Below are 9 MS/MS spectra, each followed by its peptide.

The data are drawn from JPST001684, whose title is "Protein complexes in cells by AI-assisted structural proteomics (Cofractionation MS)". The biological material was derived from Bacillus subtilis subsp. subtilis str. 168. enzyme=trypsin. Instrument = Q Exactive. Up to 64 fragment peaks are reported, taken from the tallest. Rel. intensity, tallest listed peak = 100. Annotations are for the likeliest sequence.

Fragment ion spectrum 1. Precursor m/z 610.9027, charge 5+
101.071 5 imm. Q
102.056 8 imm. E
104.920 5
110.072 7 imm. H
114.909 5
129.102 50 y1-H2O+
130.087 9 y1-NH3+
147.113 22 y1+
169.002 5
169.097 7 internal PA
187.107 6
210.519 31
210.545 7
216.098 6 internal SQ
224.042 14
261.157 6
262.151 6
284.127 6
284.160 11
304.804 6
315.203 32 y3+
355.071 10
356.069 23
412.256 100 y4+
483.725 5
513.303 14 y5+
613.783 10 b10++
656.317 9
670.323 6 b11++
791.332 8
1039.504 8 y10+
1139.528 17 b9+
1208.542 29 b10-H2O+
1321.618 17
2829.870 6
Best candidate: IENMREQHTSIISQESKPADNETPPAK
Reliability: probable, 90%
Chemical formula: C127H208N38O47S
Bond coverage: 8 of 26

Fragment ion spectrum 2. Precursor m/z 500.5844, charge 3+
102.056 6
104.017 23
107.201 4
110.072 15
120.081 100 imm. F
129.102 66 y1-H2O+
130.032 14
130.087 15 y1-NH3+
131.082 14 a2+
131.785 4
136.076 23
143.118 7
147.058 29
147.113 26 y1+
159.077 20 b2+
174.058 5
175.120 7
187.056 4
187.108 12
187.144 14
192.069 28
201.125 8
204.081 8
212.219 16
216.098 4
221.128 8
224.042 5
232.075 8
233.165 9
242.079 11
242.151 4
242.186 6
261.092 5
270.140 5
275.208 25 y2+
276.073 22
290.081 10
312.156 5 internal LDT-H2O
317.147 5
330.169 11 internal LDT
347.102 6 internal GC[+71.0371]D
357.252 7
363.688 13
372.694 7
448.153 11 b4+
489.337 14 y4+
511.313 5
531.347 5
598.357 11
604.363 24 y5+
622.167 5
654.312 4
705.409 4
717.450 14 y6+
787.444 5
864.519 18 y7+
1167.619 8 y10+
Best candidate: TGC[+71.0371]DSTFLDTIKK
Reliability: probable, 90%

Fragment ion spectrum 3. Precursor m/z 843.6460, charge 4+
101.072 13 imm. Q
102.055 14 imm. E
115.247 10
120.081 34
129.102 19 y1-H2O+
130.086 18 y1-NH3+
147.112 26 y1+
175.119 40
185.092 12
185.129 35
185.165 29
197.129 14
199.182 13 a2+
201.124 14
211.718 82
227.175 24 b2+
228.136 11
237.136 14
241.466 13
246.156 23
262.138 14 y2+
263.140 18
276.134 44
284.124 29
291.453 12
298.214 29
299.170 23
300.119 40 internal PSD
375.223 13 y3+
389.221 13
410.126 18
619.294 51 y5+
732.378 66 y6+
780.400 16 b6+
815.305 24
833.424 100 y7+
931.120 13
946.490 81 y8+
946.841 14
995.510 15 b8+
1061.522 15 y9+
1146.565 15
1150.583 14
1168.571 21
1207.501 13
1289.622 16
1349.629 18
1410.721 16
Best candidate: IIEHC[+71.0371]LSQDGTELTPSDLGDDDLTLDELDK
Reliability: probable, 90%

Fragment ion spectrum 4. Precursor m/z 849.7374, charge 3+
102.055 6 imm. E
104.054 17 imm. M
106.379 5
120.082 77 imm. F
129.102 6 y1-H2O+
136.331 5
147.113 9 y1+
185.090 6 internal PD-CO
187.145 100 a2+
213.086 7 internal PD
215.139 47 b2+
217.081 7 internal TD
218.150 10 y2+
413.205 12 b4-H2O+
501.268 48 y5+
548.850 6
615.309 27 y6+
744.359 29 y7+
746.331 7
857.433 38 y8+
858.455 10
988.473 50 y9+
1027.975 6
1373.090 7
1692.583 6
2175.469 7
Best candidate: TITDTLFSTAMETFMLENPDAAK
Reliability: probable, 90%
Chemical formula: C111H175N25O39S2
Bond coverage: 8 of 22

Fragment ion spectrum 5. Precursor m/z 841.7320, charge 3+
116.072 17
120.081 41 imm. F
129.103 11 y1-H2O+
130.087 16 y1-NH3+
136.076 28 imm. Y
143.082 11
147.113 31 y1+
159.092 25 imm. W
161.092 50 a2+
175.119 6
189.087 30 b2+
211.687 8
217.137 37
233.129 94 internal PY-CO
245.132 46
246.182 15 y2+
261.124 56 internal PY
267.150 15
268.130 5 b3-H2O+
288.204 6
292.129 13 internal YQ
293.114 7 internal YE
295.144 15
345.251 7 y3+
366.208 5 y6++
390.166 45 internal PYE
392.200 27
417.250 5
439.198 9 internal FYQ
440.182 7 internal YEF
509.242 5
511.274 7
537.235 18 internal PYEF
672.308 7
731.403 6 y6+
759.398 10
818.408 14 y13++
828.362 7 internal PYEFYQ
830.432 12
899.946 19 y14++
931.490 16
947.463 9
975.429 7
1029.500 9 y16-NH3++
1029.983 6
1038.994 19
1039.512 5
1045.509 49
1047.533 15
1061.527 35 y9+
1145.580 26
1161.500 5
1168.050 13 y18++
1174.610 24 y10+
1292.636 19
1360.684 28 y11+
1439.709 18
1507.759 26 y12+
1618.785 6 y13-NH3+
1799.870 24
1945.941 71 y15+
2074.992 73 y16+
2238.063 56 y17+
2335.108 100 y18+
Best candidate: TSPYEFYQFWINTDDRDVVK
Reliability: secure, 99%
Chemical formula: C117H163N27O36
Bond coverage: 14 of 19

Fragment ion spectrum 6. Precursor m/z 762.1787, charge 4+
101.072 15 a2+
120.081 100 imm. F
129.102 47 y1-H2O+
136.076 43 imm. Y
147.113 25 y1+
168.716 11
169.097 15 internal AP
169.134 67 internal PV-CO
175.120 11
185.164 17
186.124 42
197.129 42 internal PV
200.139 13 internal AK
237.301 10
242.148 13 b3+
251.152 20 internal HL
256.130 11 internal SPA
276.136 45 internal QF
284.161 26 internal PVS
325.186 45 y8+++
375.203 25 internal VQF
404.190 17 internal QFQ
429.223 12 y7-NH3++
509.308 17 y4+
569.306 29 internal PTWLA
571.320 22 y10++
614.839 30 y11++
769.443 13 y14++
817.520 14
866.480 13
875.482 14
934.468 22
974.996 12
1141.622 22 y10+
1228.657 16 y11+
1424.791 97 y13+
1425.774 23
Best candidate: GALPTWLAPVQFQVIPVSPAVHLDYAKK
Reliability: probable, 90%
Chemical formula: C146H225N35O36
Bond coverage: 8 of 27

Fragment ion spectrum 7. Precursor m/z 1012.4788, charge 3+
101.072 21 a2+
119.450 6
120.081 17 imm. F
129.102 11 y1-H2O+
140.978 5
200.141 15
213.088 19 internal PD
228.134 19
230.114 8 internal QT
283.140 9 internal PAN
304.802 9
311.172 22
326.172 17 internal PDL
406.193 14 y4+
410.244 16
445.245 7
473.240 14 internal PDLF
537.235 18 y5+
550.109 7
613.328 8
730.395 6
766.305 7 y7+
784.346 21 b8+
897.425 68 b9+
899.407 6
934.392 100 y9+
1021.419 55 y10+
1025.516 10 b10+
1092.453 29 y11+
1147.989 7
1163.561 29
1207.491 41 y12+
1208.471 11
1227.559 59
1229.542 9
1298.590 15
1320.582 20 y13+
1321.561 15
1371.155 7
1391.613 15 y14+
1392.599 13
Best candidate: GAQTASHMIKPDLFFALDASPANDMSGDK
Reliability: probable, 90%
Chemical formula: C131H203N35O44S2
Bond coverage: 12 of 28

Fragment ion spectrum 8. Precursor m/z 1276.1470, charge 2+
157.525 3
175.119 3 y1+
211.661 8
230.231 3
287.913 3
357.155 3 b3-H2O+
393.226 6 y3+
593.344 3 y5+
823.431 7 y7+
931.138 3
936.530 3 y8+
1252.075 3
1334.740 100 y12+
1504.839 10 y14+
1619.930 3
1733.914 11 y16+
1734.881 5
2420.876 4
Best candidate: WTSMQAIDNGIPSTIITESLFAR
Reliability: probable, 90%
Chemical formula: C113H179N29O36S
Bond coverage: 8 of 22

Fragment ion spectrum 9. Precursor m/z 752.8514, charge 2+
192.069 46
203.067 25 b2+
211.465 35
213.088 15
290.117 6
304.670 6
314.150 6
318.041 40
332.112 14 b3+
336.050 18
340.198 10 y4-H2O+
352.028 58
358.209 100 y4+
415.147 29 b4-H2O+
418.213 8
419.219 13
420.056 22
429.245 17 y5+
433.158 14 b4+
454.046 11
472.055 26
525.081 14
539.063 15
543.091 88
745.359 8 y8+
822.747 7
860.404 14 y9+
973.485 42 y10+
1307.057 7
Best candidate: SDETVLDAC[+71.0371]AAPGGK
Reliability: probable, 90%